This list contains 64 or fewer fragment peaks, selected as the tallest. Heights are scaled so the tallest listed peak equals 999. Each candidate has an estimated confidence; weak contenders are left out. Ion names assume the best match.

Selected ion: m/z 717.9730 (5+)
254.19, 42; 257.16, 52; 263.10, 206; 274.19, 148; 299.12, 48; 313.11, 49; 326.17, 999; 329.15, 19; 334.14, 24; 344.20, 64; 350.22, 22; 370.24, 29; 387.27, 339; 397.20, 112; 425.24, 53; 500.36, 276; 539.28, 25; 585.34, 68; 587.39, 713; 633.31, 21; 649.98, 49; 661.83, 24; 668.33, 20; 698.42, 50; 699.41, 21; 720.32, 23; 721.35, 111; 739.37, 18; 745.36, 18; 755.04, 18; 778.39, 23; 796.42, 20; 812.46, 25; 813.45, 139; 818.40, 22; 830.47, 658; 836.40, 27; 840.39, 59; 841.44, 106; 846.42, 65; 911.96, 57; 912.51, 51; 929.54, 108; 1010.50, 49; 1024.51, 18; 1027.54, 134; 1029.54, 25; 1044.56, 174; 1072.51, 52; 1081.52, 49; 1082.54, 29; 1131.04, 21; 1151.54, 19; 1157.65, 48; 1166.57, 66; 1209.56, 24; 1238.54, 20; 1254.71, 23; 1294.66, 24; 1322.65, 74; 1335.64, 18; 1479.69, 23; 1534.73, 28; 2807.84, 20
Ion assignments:
  274.19 y2
  387.27 y3
  500.36 y4
  587.39 y5
  830.47 y7
  929.54 y8
  1044.56 y9
  1157.65 y10
  1254.71 y11
  585.34 b5
  745.36 b6
  846.42 b7
  1072.51 b9
  1209.56 b10
  1322.65 b11
  661.83 b11 2+
  1534.73 b13
  836.40 b14 2+
  649.98 b16 3+
  1081.52 b18 2+
  721.35 b18 3+
  1131.04 b19 2+
  1166.57 b20 2+
  257.16 y2-NH3
  370.24 y3-NH3
  698.42 y6-H2O
  699.41 y6-NH3
  812.46 y7-H2O
  813.45 y7-NH3
  912.51 y8-NH3
  1027.54 y9-NH3
  1294.66 a11
  326.17 int(LPD)
  329.15 int(DVN)
  425.24 int(PLDV)
  539.28 int(PLDVN)
  668.33 int(PLDVNE)
Proposed peptide: RISVEC(cam)TPEHLPDHYLVDVAPLDVNESILVR
Certainty: confident
Cleavages seen: 20 of 30; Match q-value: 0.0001; From protein: Large ribosomal subunit protein bL25 (rplY, A0A1V3B3I8); Location: 123-153; Species: Helicobacter pylori; Neutral mass: 3584.829 Da; Order not fixed by the main ion series: R1-E5, P8-E9, P12-D13, Y15-L16, V17-D18, N25-E26, V30-R31

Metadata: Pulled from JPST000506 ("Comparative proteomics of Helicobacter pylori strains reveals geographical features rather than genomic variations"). enzyme=trypsin.